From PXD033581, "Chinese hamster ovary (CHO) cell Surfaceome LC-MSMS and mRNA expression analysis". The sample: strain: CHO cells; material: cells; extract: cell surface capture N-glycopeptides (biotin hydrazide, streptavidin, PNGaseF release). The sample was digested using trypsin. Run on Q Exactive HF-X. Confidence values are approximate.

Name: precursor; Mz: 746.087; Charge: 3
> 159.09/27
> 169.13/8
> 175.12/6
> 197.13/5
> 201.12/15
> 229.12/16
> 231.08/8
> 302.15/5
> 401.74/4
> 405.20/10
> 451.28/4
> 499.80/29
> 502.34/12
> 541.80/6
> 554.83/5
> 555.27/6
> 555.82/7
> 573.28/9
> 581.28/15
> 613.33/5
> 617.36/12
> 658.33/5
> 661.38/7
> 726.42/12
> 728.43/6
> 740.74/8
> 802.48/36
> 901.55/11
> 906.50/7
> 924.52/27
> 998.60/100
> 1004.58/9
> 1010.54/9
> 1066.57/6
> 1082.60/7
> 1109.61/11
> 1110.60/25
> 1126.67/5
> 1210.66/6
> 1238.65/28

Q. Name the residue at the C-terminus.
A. R = arginine.

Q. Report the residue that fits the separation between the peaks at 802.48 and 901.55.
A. Between the peaks lies a gap of 99.07, matching valine (V), for which the residue mass is 99.07.

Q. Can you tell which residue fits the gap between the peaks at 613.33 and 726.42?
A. With a residue mass of 113.08, leucine or isoleucine (L/I) matches the gap of 113.09.

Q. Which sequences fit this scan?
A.
1. VELDRLPTWQPVGKN[+0.9840]LTLR, 0.98

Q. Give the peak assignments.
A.
998.60 → y9+
802.48 → y7+
499.80 → y9++
1238.65 → b10+
924.52 → b8+
159.09 → W immonium
1110.60 → b9+
229.12 → b2+
201.12 → a2+
617.36 → y5+
502.34 → y4+
726.42 → b6+
901.55 → y8+
1004.58 → y17++
169.13 → int(PV-CO)
906.50 → b8-H2O+
1082.60 → a9+
1210.66 → a10+
175.12 → y1+
728.43 → y6-NH3+
554.83 → y10-H2O++
613.33 → b5+
1126.67 → y10+
197.13 → int(PV)
401.74 → y7++
451.28 → y8++

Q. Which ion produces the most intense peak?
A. You are looking at y9+ at m/z 998.60, which corresponds to the last 9 residues (PVGKNLTLR), charge 1+.

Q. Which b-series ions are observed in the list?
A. b2, b5, b6, b8, b9 and b10.

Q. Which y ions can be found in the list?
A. y1, y4, y5, y7, y8, y9, y10 and y17.

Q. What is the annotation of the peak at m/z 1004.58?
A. m/z 1004.58 is identified as y17++, representing the last 17 residues (LDRLPTWQPVGKNLTLR), charge 2+.